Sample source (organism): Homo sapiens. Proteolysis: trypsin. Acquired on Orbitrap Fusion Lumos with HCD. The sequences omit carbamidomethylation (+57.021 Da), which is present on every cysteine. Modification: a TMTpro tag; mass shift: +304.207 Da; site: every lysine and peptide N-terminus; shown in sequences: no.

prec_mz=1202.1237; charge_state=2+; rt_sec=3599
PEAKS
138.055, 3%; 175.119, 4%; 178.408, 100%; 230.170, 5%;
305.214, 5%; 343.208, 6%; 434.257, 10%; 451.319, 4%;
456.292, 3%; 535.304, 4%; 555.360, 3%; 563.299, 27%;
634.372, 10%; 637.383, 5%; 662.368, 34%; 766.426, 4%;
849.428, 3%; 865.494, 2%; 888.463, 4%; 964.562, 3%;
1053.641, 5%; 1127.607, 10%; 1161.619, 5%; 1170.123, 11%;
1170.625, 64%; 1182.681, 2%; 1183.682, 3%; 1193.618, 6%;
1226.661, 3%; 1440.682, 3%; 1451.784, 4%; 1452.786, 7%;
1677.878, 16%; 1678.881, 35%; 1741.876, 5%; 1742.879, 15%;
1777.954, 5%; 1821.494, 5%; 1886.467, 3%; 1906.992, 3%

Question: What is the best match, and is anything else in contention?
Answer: EEVPEGM(+15.99)EEAAVASVVLPAR (confidence 99%)

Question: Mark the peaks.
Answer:
ion	m/z
y1	175.119
y3	343.208
y4	456.292
y5	555.360
y11	1053.641
y12	1182.681
y17	1741.876
b1	434.257
b2	563.299
b3	662.368
b5	888.463
y15-CH4SO	1451.784
y17-CH4SO	1677.878
a2	535.304
a3	634.372
parent-CH4SO++	1170.123
parent-NH3++	1193.618
whole tag	305.214
y12 isotope	1183.682
y15-CH4SO isotope	1452.786

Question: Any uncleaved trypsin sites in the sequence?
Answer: None.